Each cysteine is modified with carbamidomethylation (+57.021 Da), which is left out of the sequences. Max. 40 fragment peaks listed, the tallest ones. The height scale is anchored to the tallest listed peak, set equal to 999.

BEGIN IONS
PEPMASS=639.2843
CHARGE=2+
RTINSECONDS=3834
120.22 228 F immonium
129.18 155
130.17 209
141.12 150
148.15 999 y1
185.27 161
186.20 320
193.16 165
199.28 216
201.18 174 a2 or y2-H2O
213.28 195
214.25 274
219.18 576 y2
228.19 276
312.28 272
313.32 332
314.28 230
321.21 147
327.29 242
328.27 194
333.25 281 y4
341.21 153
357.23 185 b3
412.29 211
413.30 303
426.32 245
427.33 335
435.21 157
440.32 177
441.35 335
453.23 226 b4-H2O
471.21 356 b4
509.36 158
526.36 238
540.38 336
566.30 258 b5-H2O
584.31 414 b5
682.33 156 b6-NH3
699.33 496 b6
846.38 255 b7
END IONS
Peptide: (ac)-EGQNLDFVGGAE (very likely, 90%)
Share of listed intensity explained: 43% | Cleavages seen: 8 of 11 | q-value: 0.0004 | Observed mass: 1276.554 Da

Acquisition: The sample: organism: Salmonella enterica serovar Typhimurium; material: cells; medium: M9CA medium with glucose. Proteins were cut into peptides with trypsin. The peptides were measured on Orbitrap Fusion Lumos. MS2 resolution: low (0.5 m/z tolerance).